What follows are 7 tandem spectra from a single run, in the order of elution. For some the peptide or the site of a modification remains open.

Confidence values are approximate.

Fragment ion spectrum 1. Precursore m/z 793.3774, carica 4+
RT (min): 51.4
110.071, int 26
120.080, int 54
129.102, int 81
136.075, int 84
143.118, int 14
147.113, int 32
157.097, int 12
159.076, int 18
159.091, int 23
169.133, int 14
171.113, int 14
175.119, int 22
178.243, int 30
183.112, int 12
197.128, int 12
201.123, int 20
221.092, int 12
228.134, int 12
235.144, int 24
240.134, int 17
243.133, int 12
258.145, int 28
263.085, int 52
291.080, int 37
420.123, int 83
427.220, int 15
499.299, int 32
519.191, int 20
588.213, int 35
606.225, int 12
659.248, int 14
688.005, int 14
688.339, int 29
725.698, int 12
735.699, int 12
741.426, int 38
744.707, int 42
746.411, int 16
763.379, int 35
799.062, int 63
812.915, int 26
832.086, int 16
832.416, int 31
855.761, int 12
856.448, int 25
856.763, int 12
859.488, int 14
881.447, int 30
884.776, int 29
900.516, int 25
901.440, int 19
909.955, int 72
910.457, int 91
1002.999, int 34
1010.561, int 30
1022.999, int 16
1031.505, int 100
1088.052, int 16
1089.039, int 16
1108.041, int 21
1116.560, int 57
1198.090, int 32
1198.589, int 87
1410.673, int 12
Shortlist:
1. C(+39.99)FEVSAVYGLGWGHVFNHRDDLEPINR - 75%
Peaks accounted for:
110.071, int 26 imm H
120.080, int 54 imm F
129.102, int 81 unassigned
136.075, int 84 imm Y
143.118, int 14 AV-CO internal
147.113, int 32 unassigned
157.097, int 12 unassigned
159.076, int 18 SA internal
159.091, int 23 imm W
169.133, int 14 unassigned
171.113, int 14 AV internal
175.119, int 22 y1
178.243, int 30 unassigned
183.112, int 12 unassigned
197.128, int 12 unassigned
201.123, int 20 unassigned
221.092, int 12 YG internal
228.134, int 12 IN internal
235.144, int 24 unassigned
240.134, int 17 VSA-H2O internal
243.133, int 12 LE internal
258.145, int 28 VSA internal
263.085, int 52 a2
291.080, int 37 b2
420.123, int 83 b3
427.220, int 15 unassigned
499.299, int 32 y4
519.191, int 20 b4
588.213, int 35 b5-H2O
606.225, int 12 b5
659.248, int 14 b6-H2O
688.005, int 14 y17(3+)
688.339, int 29 y17(3+) 13C
725.698, int 12 y18(3+)
735.699, int 12 unassigned
741.426, int 38 y6
744.707, int 42 y19(3+)
746.411, int 16 unassigned
763.379, int 35 y12(2+)
799.062, int 63 y20(3+)
812.915, int 26 y13(2+)
832.086, int 16 y21(3+)
832.416, int 31 y21(3+) 13C
855.761, int 12 y22(3+)
856.448, int 25 y7
856.763, int 12 unassigned
859.488, int 14 unassigned
881.447, int 30 y14(2+)
884.776, int 29 y23(3+)
900.516, int 25 unassigned
901.440, int 19 y15-NH3(2+)
909.955, int 72 y15(2+)
910.457, int 91 y15(2+) 13C
1002.999, int 34 y16(2+)
1010.561, int 30 unassigned
1022.999, int 16 y17-NH3(2+)
1031.505, int 100 y17(2+)
1088.052, int 16 y18(2+)
1089.039, int 16 unassigned
1108.041, int 21 y19-NH3(2+)
1116.560, int 57 y19(2+)
1198.090, int 32 y20(2+)
1198.589, int 87 y20(2+) 13C
1410.673, int 12 unassigned

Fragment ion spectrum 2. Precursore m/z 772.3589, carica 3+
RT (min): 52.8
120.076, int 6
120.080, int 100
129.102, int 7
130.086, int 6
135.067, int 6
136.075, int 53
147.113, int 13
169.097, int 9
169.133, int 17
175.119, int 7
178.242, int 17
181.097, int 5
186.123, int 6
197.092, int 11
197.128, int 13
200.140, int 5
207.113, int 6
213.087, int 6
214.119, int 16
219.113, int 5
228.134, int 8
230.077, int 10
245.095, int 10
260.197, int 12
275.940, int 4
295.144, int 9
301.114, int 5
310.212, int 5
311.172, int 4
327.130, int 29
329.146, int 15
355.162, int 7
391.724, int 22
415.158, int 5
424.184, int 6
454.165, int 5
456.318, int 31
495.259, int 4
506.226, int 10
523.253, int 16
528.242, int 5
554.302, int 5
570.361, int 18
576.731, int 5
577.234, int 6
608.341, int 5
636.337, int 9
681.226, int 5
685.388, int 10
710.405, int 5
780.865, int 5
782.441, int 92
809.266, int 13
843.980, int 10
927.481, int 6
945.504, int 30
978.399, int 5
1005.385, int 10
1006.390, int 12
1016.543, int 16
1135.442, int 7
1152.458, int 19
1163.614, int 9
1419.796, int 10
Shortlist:
1. VNDANIEPVFFAYPDNPVLK plus an iron(III) ion in place of three protons (+52.911 Da), site not determined - 90%
Peaks accounted for:
120.076, int 6 unassigned
120.080, int 100 imm F
129.102, int 7 y1-H2O
130.086, int 6 y1-NH3
135.067, int 6 unassigned
136.075, int 53 imm Y
147.113, int 13 y1
169.097, int 9 unassigned
169.133, int 17 PV-CO internal
175.119, int 7 unassigned
178.242, int 17 unassigned
181.097, int 5 unassigned
186.123, int 6 a2
197.092, int 11 b2-NH3
197.128, int 13 PV internal
200.140, int 5 NI-CO internal
207.113, int 6 unassigned
213.087, int 6 PD internal
214.119, int 16 b2
219.113, int 5 FA internal
228.134, int 8 NI internal
230.077, int 10 ND internal
245.095, int 10 unassigned
260.197, int 12 y2
275.940, int 4 unassigned
295.144, int 9 FF internal
301.114, int 5 NDA internal
310.212, int 5 PVL internal
311.172, int 4 NPV internal
327.130, int 29 PDN internal
329.146, int 15 b3
355.162, int 7 unassigned
391.724, int 22 y7(2+)
415.158, int 5 NDAN internal
424.184, int 6 PDNP internal
454.165, int 5 unassigned
456.318, int 31 y4
495.259, int 4 unassigned
506.226, int 10 unassigned
523.253, int 16 PDNPV internal
528.242, int 5 unassigned
554.302, int 5 unassigned
570.361, int 18 y5
576.731, int 5 unassigned
577.234, int 6 unassigned
608.341, int 5 unassigned
636.337, int 9 PDNPVL internal
681.226, int 5 unassigned
685.388, int 10 y6
710.405, int 5 unassigned
780.865, int 5 unassigned
782.441, int 92 y7
809.266, int 13 b7
843.980, int 10 unassigned
927.481, int 6 unassigned
945.504, int 30 y8
978.399, int 5 unassigned
1005.385, int 10 b9
1006.390, int 12 unassigned
1016.543, int 16 y9
1135.442, int 7 unassigned
1152.458, int 19 b10
1163.614, int 9 y10
1419.796, int 10 unassigned

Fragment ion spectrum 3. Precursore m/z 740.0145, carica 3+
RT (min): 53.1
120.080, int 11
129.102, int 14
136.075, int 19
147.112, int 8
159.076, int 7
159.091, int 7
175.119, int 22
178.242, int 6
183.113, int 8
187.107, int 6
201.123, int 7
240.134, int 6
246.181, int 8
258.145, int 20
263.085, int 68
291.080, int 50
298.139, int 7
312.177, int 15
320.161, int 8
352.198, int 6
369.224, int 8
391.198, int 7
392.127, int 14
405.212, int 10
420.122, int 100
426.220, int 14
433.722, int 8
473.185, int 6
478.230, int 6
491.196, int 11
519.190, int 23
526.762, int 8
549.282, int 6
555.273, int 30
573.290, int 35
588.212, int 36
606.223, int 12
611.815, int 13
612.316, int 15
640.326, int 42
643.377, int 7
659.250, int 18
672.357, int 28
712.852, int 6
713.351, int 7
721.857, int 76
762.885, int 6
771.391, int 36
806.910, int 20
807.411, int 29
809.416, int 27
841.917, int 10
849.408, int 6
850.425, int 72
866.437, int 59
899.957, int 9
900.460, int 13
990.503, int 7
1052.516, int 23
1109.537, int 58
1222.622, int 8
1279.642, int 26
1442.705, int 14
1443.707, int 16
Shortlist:
1. C(+39.99)FEVSAVYGLGWGHVFNHR - 75%
Peaks accounted for:
120.080, int 11 imm F
129.102, int 14 unassigned
136.075, int 19 imm Y
147.112, int 8 unassigned
159.076, int 7 SA internal
159.091, int 7 imm W
175.119, int 22 y1
178.242, int 6 unassigned
183.113, int 8 unassigned
187.107, int 6 VS internal
201.123, int 7 unassigned
240.134, int 6 VSA-H2O internal
246.181, int 8 unassigned
258.145, int 20 VSA internal
263.085, int 68 a2
291.080, int 50 b2
298.139, int 7 unassigned
312.177, int 15 y2
320.161, int 8 VYG internal
352.198, int 6 unassigned
369.224, int 8 unassigned
391.198, int 7 AVYG internal
392.127, int 14 a3
405.212, int 10 y6(2+)
420.122, int 100 b3
426.220, int 14 y3
433.722, int 8 y7(2+)
473.185, int 6 unassigned
478.230, int 6 unassigned
491.196, int 11 a4
519.190, int 23 b4
526.762, int 8 y8(2+)
549.282, int 6 unassigned
555.273, int 30 y9(2+)
573.290, int 35 y4
588.212, int 36 b5-H2O
606.223, int 12 b5
611.815, int 13 y10(2+)
612.316, int 15 y10(2+) 13C
640.326, int 42 y11(2+)
643.377, int 7 unassigned
659.250, int 18 b6-H2O
672.357, int 28 y5
712.852, int 6 unassigned
713.351, int 7 unassigned
721.857, int 76 y12(2+)
762.885, int 6 unassigned
771.391, int 36 y13(2+)
806.910, int 20 y14(2+)
807.411, int 29 y14(2+) 13C
809.416, int 27 y6
841.917, int 10 y15-NH3(2+)
849.408, int 6 y7-NH3
850.425, int 72 y15(2+)
866.437, int 59 y7
899.957, int 9 y16(2+)
900.460, int 13 y16(2+) 13C
990.503, int 7 unassigned
1052.516, int 23 y8
1109.537, int 58 y9
1222.622, int 8 y10
1279.642, int 26 y11
1442.705, int 14 y12
1443.707, int 16 y12 13C

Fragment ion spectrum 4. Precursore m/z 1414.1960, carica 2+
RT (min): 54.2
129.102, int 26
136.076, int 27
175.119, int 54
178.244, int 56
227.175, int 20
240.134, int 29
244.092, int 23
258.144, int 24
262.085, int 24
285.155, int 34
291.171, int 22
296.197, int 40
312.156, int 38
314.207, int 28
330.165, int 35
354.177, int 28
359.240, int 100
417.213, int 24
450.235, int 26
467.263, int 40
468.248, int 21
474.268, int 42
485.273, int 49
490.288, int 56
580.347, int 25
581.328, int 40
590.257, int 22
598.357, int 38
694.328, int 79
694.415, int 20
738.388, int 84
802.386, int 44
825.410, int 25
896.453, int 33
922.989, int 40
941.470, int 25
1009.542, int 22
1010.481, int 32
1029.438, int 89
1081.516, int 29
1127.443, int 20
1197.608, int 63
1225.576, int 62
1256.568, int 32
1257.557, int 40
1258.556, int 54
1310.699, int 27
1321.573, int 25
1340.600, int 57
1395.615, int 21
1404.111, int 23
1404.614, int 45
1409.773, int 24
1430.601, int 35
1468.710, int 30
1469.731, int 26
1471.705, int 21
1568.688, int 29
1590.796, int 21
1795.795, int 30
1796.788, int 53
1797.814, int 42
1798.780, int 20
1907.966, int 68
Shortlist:
1. LESIYAQDPSNEAVLSTLASTYN(+0.98)ALR - 90%
Peaks accounted for:
129.102, int 26 unassigned
136.076, int 27 imm Y
175.119, int 54 y1
178.244, int 56 unassigned
227.175, int 20 unassigned
240.134, int 29 unassigned
244.092, int 23 unassigned
258.144, int 24 unassigned
262.085, int 24 unassigned
285.155, int 34 unassigned
291.171, int 22 unassigned
296.197, int 40 unassigned
312.156, int 38 b3-H2O
314.207, int 28 unassigned
330.165, int 35 b3
354.177, int 28 unassigned
359.240, int 100 y3
417.213, int 24 unassigned
450.235, int 26 unassigned
467.263, int 40 unassigned
468.248, int 21 unassigned
474.268, int 42 y4
485.273, int 49 unassigned
490.288, int 56 unassigned
580.347, int 25 unassigned
581.328, int 40 unassigned
590.257, int 22 unassigned
598.357, int 38 unassigned
694.328, int 79 unassigned
694.415, int 20 unassigned
738.388, int 84 y6
802.386, int 44 unassigned
825.410, int 25 y7
896.453, int 33 y8
922.989, int 40 unassigned
941.470, int 25 unassigned
1009.542, int 22 y9
1010.481, int 32 unassigned
1029.438, int 89 unassigned
1081.516, int 29 unassigned
1127.443, int 20 unassigned
1197.608, int 63 y11
1225.576, int 62 unassigned
1256.568, int 32 unassigned
1257.557, int 40 unassigned
1258.556, int 54 unassigned
1310.699, int 27 y12
1321.573, int 25 unassigned
1340.600, int 57 unassigned
1395.615, int 21 unassigned
1404.111, int 23 unassigned
1404.614, int 45 unassigned
1409.773, int 24 y13
1430.601, int 35 unassigned
1468.710, int 30 unassigned
1469.731, int 26 unassigned
1471.705, int 21 unassigned
1568.688, int 29 unassigned
1590.796, int 21 unassigned
1795.795, int 30 unassigned
1796.788, int 53 unassigned
1797.814, int 42 unassigned
1798.780, int 20 unassigned
1907.966, int 68 y18

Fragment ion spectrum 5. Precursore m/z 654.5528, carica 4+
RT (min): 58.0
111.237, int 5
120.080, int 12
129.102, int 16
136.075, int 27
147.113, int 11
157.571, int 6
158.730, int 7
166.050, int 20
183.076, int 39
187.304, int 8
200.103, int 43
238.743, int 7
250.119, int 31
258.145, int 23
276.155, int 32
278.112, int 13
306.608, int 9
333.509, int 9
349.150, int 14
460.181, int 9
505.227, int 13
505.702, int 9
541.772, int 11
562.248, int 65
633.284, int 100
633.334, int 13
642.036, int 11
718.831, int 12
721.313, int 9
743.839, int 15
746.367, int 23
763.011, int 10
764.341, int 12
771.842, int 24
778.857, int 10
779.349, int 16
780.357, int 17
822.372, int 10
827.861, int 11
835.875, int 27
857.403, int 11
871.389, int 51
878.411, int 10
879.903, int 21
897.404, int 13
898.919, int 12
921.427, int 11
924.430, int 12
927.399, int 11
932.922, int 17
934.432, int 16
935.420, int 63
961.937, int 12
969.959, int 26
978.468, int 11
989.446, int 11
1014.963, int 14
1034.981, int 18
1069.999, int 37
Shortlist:
1. AQNYAEAANLLQSTLDQLAGNDEK with a calcium ion in place of two protons (+37.947 Da) (unlocalised) - 40%
Peaks accounted for:
111.237, int 5 unassigned
120.080, int 12 unassigned
129.102, int 16 y1-H2O
136.075, int 27 imm Y
147.113, int 11 y1
157.571, int 6 unassigned
158.730, int 7 unassigned
166.050, int 20 unassigned
183.076, int 39 b2-NH3
187.304, int 8 unassigned
200.103, int 43 b2
238.743, int 7 unassigned
250.119, int 31 NY-CO internal
258.145, int 23 y2-H2O
276.155, int 32 y2
278.112, int 13 NY internal
306.608, int 9 unassigned
333.509, int 9 unassigned
349.150, int 14 NYA internal
460.181, int 9 b4-NH3
505.227, int 13 y4
505.702, int 9 unassigned
541.772, int 11 unassigned
562.248, int 65 y5
633.284, int 100 y6
633.334, int 13 unassigned
642.036, int 11 unassigned
718.831, int 12 unassigned
721.313, int 9 unassigned
743.839, int 15 unassigned
746.367, int 23 y7
763.011, int 10 unassigned
764.341, int 12 unassigned
771.842, int 24 unassigned
778.857, int 10 unassigned
779.349, int 16 unassigned
780.357, int 17 unassigned
822.372, int 10 unassigned
827.861, int 11 unassigned
835.875, int 27 unassigned
857.403, int 11 y8-NH3
871.389, int 51 unassigned
878.411, int 10 unassigned
879.903, int 21 unassigned
897.404, int 13 unassigned
898.919, int 12 y16(2+)
921.427, int 11 unassigned
924.430, int 12 unassigned
927.399, int 11 unassigned
932.922, int 17 unassigned
934.432, int 16 y17(2+)
935.420, int 63 unassigned
961.937, int 12 unassigned
969.959, int 26 y18(2+)
978.468, int 11 unassigned
989.446, int 11 unassigned
1014.963, int 14 unassigned
1034.981, int 18 unassigned
1069.999, int 37 y20(2+)

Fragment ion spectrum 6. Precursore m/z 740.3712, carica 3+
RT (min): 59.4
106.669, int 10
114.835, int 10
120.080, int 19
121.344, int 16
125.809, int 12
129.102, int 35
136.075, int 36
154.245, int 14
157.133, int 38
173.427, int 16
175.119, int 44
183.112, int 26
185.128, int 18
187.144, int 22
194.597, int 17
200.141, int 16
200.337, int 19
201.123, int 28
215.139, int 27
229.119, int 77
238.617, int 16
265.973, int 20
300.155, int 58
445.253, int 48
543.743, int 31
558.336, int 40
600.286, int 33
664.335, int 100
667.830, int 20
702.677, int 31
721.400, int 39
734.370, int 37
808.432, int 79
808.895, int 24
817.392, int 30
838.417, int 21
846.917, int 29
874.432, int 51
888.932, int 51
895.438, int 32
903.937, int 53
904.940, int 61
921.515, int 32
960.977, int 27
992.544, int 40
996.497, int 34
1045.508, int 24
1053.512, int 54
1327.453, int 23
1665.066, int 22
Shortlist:
1. LDAINEYGSILALSYIAAQR with a calcium ion in place of two protons (+37.947 Da) (unlocalised) - 90%
Peaks accounted for:
106.669, int 10 unassigned
114.835, int 10 unassigned
120.080, int 19 unassigned
121.344, int 16 unassigned
125.809, int 12 unassigned
129.102, int 35 unassigned
136.075, int 36 imm Y
154.245, int 14 unassigned
157.133, int 38 AI-CO internal
173.427, int 16 unassigned
175.119, int 44 y1
183.112, int 26 unassigned
185.128, int 18 AI internal
187.144, int 22 unassigned
194.597, int 17 unassigned
200.141, int 16 unassigned
200.337, int 19 unassigned
201.123, int 28 a2
215.139, int 27 unassigned
229.119, int 77 b2
238.617, int 16 unassigned
265.973, int 20 unassigned
300.155, int 58 b3
445.253, int 48 y4
543.743, int 31 unassigned
558.336, int 40 y5
600.286, int 33 unassigned
664.335, int 100 y18(3+)
667.830, int 20 unassigned
702.677, int 31 y19(3+)
721.400, int 39 y6
734.370, int 37 p-H2O(3+)
808.432, int 79 y7
808.895, int 24 unassigned
817.392, int 30 unassigned
838.417, int 21 unassigned
846.917, int 29 y15(2+)
874.432, int 51 unassigned
888.932, int 51 unassigned
895.438, int 32 unassigned
903.937, int 53 y16(2+)
904.940, int 61 unassigned
921.515, int 32 y8
960.977, int 27 unassigned
992.544, int 40 y9
996.497, int 34 unassigned
1045.508, int 24 unassigned
1053.512, int 54 y19(2+)
1327.453, int 23 unassigned
1665.066, int 22 unassigned

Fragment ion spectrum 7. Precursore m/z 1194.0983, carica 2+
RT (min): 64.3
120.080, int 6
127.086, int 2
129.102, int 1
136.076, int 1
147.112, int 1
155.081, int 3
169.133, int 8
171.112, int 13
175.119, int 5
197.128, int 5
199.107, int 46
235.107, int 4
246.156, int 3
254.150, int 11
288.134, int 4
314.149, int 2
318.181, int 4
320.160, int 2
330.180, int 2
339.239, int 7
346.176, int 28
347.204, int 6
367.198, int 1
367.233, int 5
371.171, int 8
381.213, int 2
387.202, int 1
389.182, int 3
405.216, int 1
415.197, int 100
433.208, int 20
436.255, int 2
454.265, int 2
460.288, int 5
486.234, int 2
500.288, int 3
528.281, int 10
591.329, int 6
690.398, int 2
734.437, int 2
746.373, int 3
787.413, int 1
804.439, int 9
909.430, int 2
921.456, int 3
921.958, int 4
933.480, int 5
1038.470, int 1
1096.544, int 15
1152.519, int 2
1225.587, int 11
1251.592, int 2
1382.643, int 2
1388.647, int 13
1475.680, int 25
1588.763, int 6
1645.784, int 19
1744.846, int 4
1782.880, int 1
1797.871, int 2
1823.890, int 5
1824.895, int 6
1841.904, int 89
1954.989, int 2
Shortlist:
1. (+26.02)-TAFSIPVGISYEYENVMLTAR - 90%
Peaks accounted for:
120.080, int 6 imm F
127.086, int 2 unassigned
129.102, int 1 unassigned
136.076, int 1 imm Y
147.112, int 1 unassigned
155.081, int 3 unassigned
169.133, int 8 PV-CO internal
171.112, int 13 a2
175.119, int 5 y1
197.128, int 5 PV internal
199.107, int 46 b2
235.107, int 4 FS internal
246.156, int 3 y2
254.150, int 11 PVG internal
288.134, int 4 unassigned
314.149, int 2 unassigned
318.181, int 4 a3
320.160, int 2 unassigned
330.180, int 2 y3-NH3
339.239, int 7 unassigned
346.176, int 28 b3
347.204, int 6 y3
367.198, int 1 unassigned
367.233, int 5 IPVG internal
371.171, int 8 unassigned
381.213, int 2 unassigned
387.202, int 1 unassigned
389.182, int 3 unassigned
405.216, int 1 a4
415.197, int 100 b4-H2O
433.208, int 20 b4
436.255, int 2 unassigned
454.265, int 2 PVGIS internal
460.288, int 5 y4
486.234, int 2 unassigned
500.288, int 3 unassigned
528.281, int 10 b5-H2O
591.329, int 6 y5
690.398, int 2 y6
734.437, int 2 unassigned
746.373, int 3 unassigned
787.413, int 1 y7-NH3
804.439, int 9 y7
909.430, int 2 unassigned
921.456, int 3 y16(2+)
921.958, int 4 y16(2+) 13C
933.480, int 5 y8
1038.470, int 1 unassigned
1096.544, int 15 y9
1152.519, int 2 unassigned
1225.587, int 11 y10
1251.592, int 2 unassigned
1382.643, int 2 unassigned
1388.647, int 13 y11
1475.680, int 25 y12
1588.763, int 6 y13
1645.784, int 19 y14
1744.846, int 4 y15
1782.880, int 1 unassigned
1797.871, int 2 unassigned
1823.890, int 5 y16-H2O
1824.895, int 6 y16-NH3
1841.904, int 89 y16
1954.989, int 2 y17

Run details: The sample analysed here came from Prevotella intermedia ATCC 25611 = DSM 20706. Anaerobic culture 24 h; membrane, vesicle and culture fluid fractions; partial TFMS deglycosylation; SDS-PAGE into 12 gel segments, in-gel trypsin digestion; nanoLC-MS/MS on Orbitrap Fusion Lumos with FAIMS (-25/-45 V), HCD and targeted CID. Conditions of this sample: strain: ATCC 25611; medium: brain-heart infusion and tryptic soy broth with hemin, vitamin K and cysteine; time: 24 h growth. Digested with trypsin. Instrument used: Orbitrap Fusion Lumos.